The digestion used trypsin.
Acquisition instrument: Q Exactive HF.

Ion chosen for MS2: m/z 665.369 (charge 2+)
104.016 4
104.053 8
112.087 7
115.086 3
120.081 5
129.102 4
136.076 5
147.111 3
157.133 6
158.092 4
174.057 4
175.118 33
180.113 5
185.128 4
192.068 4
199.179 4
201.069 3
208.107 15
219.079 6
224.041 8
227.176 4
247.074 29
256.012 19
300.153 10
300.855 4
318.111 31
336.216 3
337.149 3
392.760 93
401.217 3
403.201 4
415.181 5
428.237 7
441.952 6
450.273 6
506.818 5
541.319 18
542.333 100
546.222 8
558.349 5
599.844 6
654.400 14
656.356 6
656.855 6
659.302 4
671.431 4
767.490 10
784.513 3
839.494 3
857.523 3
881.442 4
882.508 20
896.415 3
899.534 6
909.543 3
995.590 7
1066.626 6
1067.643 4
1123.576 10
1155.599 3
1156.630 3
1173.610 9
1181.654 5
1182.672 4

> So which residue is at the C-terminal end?
Arginine, R.

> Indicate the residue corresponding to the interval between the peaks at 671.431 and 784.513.
The peaks are 113.082 apart, matching leucine or isoleucine (L/I) with residue mass 113.084.

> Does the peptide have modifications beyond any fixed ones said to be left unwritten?
No, none to report.

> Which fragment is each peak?
104.053,immonium M
112.087,immonium R-NH3
157.133,AL-CO internal
158.092,y1-NH3
175.118,y1
185.128,AL internal
199.179,LL-CO internal
219.079,a2
227.176,LL internal
247.074,b2
300.153,DAL internal
318.111,b3
336.216,y5^2
392.760,y6^2
415.181,DALD internal
428.237,y3-NH3
450.273,y7^2
506.818,y8^2
541.319,y4-NH3
542.333,y9^2
546.222,b5
558.349,y4
599.844,y10^2
654.400,y5-NH3
656.356,precursor-H2O^2
656.855,precursor-NH3^2
659.302,b6
671.431,y5
767.490,y6-NH3
784.513,y6
882.508,y7-NH3
899.534,y7
995.590,y8-NH3
1066.626,y9-NH3
1155.599,b10
1181.654,y10-NH3

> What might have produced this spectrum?
  MDALDLLLNRR [99%]

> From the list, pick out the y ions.
y1, y4, y5, y6, y7, y8, y9 and y10.

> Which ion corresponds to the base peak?
The ion y9^2 accounts for m/z 542.333: the last 9 residues (ALDLLLNRR), charge 2+.

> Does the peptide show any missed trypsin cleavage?
Yes; the enzyme missed 1, after R10.